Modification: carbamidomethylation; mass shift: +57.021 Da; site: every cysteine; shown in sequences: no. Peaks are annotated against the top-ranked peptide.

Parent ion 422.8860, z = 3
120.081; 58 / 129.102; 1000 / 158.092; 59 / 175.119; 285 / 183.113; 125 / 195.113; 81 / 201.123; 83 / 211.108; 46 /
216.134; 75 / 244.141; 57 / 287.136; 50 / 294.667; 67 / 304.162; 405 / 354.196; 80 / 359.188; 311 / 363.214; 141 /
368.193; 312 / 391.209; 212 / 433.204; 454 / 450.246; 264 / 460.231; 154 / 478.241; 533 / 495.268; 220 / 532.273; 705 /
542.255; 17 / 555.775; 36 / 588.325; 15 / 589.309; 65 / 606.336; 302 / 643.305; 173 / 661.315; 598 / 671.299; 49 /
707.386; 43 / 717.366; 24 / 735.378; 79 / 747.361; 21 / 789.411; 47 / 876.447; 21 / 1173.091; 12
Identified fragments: 120.08 (imm F) | 158.09 (y1-NH3) | 175.12 (y1) | 216.13 (int. SK) | 244.14 (b2) | 287.14 (y2-NH3) | 294.67 (b5-H2O(2+)) | 304.16 (y2) | 359.19 (b6-H2O(2+)) | 363.21 (a3) | 368.19 (b6(2+)) | 391.21 (b3) | 433.20 (y3) | 450.25 (a4) | 460.23 (b4-H2O) | 478.24 (b4) | 532.27 (y4) | 555.78 (y9(2+)) | 588.33 (b5-H2O) | 589.31 (b5-NH3) | 606.34 (b5) | 643.31 (y5-H2O) | 661.32 (y5) | 707.39 (a6) | 717.37 (b6-H2O) | 735.38 (b6) | 789.41 (y6) | 876.45 (y7)
Proposed sequence: RSFSKEVEER (very high)
Calculated mass: 1265.6364 Da
Cleavages seen: 9 of 9
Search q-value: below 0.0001
Observed mass: 1265.636 Da
Residues whose order the peaks leave open: none

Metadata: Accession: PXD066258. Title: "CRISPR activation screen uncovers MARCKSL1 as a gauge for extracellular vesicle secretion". Organism(s): Homo sapiens. Protein cleavage by trypsin. Fragmentation | HCD.